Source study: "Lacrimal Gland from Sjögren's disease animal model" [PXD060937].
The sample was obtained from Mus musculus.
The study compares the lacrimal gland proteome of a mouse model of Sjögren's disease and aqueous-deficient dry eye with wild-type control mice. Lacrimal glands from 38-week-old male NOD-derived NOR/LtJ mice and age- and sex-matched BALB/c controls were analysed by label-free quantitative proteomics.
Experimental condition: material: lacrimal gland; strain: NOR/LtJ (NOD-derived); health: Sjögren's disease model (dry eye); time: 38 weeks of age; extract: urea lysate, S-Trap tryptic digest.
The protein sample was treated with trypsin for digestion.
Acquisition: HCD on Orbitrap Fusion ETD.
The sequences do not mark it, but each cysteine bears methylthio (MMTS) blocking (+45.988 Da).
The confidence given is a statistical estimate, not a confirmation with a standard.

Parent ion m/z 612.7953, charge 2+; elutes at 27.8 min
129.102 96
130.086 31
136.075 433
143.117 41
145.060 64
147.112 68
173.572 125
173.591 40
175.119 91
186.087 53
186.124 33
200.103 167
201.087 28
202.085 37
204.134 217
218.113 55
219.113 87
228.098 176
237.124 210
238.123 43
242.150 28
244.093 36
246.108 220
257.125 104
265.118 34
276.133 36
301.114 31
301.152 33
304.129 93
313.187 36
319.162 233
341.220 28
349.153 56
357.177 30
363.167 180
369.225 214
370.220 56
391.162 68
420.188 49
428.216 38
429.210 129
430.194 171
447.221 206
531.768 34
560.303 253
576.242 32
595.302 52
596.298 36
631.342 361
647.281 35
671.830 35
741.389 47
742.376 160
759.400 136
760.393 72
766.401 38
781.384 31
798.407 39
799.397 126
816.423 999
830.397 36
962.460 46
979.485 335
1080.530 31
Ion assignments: 147.112 y1 +K; 204.134 y2 +G; 319.162 y3 +D; 447.221 y4 +Q; 560.303 y5 +L; 631.342 y6 +A; 759.400 y7 +Q; 816.423 y8 +G; 979.485 y9 +Y; 1080.530 y10 +T; 145.060 b2 +SG; 246.108 b3 +T; 129.102 y1-H2O; 130.086 y1-NH3; 186.124 y2-H2O; 301.152 y3-H2O; 429.210 y4-H2O; 430.194 y4-NH3; 741.389 y7-H2O; 742.376 y7-NH3; 798.407 y8-H2O; 799.397 y8-NH3; 962.460 y9-NH3; 531.768 y10-H2O²⁺; 228.098 b3-H2O; 391.162 b4-H2O; 576.242 b6-H2O; 647.281 b7-H2O; 218.113 a3; 186.087 GQ internal; 200.103 QA internal; 237.124 TY-CO internal; 242.150 LQ internal; 244.093 QD internal; 257.125 GQA internal; 265.118 TY internal; 301.114 QDG internal; 313.187 QAL internal; 349.153 YGQ internal; 357.177 LQD internal; 420.188 YGQA internal; 428.216 ALQD internal; 136.075 immonium Y
Peptide: SGTYGQALQDGK
Confidence: 99%
Modifications: none; Formula: C51H81N15O20; Calculated monoisotopic mass: 1223.5782 Da; Error: -1.8 ppm; Share of listed intensity explained: 80%; Backbone bonds with an ion: 10 of 11; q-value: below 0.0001; Observed mass: 1223.576 Da; Order not fixed by the main ion series: S1-G2